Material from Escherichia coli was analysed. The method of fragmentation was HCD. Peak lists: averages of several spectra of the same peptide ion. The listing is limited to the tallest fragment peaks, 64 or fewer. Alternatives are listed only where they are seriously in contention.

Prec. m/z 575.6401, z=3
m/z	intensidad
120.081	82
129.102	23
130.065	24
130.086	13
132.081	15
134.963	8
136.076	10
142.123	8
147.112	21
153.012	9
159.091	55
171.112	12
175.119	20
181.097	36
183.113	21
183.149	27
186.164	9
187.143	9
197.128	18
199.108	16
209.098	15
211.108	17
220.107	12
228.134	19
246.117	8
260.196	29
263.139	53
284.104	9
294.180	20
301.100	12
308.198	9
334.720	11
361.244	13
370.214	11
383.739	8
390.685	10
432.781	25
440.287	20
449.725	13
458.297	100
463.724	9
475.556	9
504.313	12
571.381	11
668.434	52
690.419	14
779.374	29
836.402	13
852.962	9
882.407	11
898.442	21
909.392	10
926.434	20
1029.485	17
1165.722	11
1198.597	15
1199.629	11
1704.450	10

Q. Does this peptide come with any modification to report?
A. Yes, the peptide carries a sodium ion in place of a proton on E6.

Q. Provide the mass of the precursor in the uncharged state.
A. 1723.898 Da, the result of (m/z minus 1.00728) times 3.

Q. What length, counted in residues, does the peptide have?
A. The peptide has 14 residues.

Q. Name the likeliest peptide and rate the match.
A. LNWLTEFMPLPTIK plus a sodium ion in place of a proton (+21.982 Da), site not determined
P(correct): 0.99

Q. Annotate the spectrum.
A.
- 120.081: immonium F
- 129.102: y1-H2O
- 130.086: y1-NH3
- 147.112: y1
- 159.091: immonium W
- 171.112: PT-CO internal
- 181.097: PT-H2O internal
- 199.108: PT internal
- 211.108: b2-NH3
- 228.134: b2
- 260.196: y2
- 308.198: PLP internal
- 334.720: y6²⁺
- 361.244: y3
- 440.287: y4-H2O
- 458.297: y4
- 571.381: y5
- 668.434: y6
- 779.374: b6
- 898.442: a7
- 926.434: b7